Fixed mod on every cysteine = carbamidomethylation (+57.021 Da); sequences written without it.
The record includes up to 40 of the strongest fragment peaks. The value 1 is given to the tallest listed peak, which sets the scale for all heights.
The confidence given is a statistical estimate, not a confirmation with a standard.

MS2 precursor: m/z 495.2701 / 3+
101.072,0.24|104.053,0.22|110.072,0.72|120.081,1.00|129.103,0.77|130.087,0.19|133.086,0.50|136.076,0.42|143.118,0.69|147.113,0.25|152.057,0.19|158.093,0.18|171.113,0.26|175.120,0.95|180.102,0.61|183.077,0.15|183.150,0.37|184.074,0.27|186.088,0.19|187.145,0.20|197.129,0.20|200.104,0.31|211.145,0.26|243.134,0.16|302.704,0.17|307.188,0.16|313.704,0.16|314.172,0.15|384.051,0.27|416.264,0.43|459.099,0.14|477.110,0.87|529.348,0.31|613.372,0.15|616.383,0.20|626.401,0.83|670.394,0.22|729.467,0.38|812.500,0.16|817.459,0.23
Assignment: AQLEAMVDPLIQR
Probability: 90%
Formula: C64H110N18O20S | Calculated mass: 1482.7864 Da | Backbone bonds with an ion: 5 of 12 | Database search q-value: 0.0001 | Species: Neurospora crassa | Measured neutral mass: 1482.788 Da | Residues the ladder does not order: A1-Q2, L3-D8, I11-Q12
Fragment assignments:
175.120 y1
416.264 y3
529.348 y4
626.401 y5
313.704 y5^2+
200.104 b2
158.093 y1-NH3
183.077 b2-NH3
314.172 internal LEA
101.072 imm. Q
104.053 imm. M

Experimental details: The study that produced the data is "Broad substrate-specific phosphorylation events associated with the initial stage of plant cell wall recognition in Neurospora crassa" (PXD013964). The biological material was derived from Neurospora crassa. Sample conditions: strain: FGSC 2489; genotype: wild type; medium: Vogel's salts, pre-grown on 2% sucrose; treatment: cellobiose; dose: 0.5%; time: 2 minute; extract: IMAC phosphopeptide enrichment. Peptides were produced with trypsin as the protease. Acquired on Q Exactive.